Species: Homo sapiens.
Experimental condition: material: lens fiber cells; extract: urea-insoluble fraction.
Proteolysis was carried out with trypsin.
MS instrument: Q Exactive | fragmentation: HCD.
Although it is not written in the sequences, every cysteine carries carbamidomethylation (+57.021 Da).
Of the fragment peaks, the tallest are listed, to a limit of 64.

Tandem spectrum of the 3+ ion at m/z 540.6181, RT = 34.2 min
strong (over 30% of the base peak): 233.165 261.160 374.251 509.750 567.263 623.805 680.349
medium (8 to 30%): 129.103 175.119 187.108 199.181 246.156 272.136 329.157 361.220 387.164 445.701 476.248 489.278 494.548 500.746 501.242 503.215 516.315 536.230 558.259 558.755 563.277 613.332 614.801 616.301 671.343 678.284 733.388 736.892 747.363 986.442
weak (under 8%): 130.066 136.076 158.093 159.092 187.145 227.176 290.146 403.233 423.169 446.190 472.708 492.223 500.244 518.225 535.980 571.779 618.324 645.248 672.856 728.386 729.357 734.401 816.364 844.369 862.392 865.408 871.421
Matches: no reliable match
Neutral mass: 1618.832 Da